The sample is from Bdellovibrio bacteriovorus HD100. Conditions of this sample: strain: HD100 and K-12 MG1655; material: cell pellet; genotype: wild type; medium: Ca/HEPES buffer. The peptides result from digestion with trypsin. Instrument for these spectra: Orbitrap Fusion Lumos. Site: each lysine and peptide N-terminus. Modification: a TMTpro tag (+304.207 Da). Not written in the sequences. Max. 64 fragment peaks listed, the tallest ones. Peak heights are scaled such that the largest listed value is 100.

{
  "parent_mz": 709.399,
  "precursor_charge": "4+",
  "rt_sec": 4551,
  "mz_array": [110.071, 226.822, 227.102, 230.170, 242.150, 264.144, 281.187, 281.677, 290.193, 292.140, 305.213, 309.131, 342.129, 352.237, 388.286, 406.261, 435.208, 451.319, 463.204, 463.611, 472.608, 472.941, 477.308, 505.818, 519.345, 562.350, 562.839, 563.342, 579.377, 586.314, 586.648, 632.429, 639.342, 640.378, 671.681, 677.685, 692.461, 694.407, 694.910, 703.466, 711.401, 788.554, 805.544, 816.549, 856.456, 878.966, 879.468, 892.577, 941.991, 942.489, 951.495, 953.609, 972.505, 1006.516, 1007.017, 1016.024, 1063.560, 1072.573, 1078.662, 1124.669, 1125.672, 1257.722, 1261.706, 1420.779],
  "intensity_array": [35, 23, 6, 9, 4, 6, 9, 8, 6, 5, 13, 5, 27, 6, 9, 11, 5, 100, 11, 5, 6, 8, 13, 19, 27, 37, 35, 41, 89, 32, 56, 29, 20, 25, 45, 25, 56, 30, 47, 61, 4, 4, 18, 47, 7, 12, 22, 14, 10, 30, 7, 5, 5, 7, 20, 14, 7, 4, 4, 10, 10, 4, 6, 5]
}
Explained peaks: y1+ +K at 451.319, y2+ +Q at 579.377, y2++ at 290.193, y3+ +L at 692.461, y4+ +L at 805.544, y5+ +S at 892.577, y6+ +W at 1078.662, b1+ +T at 406.261, b2+ +I at 519.345, b3+ +I at 632.429, b4+ +A at 703.466, b5+ +L at 816.549, b6+ +H at 953.609, b6++ at 477.308, b7++ +G at 505.818, b8+ +N at 1124.669, b8++ at 562.839, b11+++ +PGH at 472.608, b14++ +PED at 878.966, b14+++ at 586.314, y2-NH3+ at 562.350, y2-NH3++ at 281.677, b16-H2O++ at 1006.516, b16-NH3++ at 1007.017, b17-NH3++ at 1063.560, a5+ at 788.554, int PE at 227.102, int LQ at 242.150, int PGH at 292.140, int HGN at 309.131, int PED at 342.129, imm(H) at 110.071, intact tag at 305.213, b11+++ isotope at 472.941, b8++ isotope at 563.342, b14+++ isotope at 586.648, b14++ isotope at 879.468, b8+ isotope at 1125.672
Peptide: TIIALHGNPGHPEDWSLLQK
Estimated confidence: 99%
Modifications: only the fixed ones
Molecular formula: C117[13C]14H206N30[15N]4O35
Calculated mass: 2833.5736 Da
Matched intensity: 71%
Cleavages seen: 15 of 19
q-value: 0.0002
From protein: AMP-ligase (Bd3151, Q6MIK4)
Residues: 3-22
Organism: Bdellovibrio bacteriovorus
Precursor neutral mass: 2833.567 Da